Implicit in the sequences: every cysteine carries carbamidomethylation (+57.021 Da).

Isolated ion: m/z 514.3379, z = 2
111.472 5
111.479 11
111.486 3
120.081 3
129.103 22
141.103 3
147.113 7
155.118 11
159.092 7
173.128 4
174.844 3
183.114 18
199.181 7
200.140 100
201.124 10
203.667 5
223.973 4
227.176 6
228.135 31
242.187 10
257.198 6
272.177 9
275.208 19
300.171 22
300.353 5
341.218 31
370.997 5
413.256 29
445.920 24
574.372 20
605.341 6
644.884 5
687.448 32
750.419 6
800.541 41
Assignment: NLLIWIKK (75%)
Identified fragments:
y(1)-H2O: 129.103
y(1): 147.113
imm. W: 159.092
internal-LL-CO: 199.181
a(2): 200.140
internal-LL: 227.176
b(2): 228.135
internal-IK: 242.187
y(2)-H2O: 257.198
internal-IW-CO: 272.177
y(2): 275.208
internal-IW: 300.171
b(3): 341.218
internal-LIW: 413.256
y(4): 574.372
y(6): 800.541

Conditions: The sample material stems from Homo sapiens. Proteins were cut into peptides with trypsin. Fragmented using HCD.